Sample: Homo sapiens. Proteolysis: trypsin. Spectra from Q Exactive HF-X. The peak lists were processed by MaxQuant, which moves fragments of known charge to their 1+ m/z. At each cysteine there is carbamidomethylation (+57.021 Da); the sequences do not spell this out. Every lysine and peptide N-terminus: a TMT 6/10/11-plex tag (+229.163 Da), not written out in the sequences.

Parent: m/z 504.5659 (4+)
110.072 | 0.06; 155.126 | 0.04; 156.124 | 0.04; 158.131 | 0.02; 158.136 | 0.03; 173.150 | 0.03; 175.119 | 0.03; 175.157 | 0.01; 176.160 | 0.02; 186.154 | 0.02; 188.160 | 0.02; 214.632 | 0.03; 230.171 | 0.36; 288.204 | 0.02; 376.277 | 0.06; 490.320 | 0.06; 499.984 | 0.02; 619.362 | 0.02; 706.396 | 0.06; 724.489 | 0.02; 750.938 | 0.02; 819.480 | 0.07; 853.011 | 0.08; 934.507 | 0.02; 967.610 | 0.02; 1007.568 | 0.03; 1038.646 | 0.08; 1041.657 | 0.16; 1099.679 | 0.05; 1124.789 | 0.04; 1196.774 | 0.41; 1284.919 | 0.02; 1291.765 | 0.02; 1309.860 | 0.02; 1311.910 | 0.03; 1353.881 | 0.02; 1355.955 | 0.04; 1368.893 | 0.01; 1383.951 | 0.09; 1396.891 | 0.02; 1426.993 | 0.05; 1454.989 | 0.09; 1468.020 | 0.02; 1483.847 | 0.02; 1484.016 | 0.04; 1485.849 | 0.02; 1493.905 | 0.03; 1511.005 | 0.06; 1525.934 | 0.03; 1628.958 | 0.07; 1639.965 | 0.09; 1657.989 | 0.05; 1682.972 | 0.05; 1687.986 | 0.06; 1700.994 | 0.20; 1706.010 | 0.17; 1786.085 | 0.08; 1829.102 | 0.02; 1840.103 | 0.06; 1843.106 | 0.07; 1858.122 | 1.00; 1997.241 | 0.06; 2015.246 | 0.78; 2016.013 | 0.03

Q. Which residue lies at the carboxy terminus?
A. Lysine (K).

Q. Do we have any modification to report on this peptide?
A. Modifications to report: none.

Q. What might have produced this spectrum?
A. HKKDISENK
Posterior probability: 0.99
Runners-up: none

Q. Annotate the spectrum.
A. 2015.246 (prec), 1196.774 (b4), 230.171 (cleaved tag), 1639.965 (b8), 819.480 (y5), 706.396 (y4), 110.072 (Imm-H), 490.320 (y2), 376.277 (y1), 1525.934 (b7), 1291.765 (y7), 619.362 (y3), 1309.860 (b5), 1396.891 (b6), 724.489 (b2), 934.507 (y6), 1368.893 (a6)

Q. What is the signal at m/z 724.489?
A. The m/z 724.489 peak is b2, meaning the first 2 residues (HK), charge 1+.

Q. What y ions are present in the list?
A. y1, y2, y3, y4, y5, y6 and y7.

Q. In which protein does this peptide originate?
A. Heat shock cognate 71 kDa protein (HSPA8, P11142), residues 249 to 257.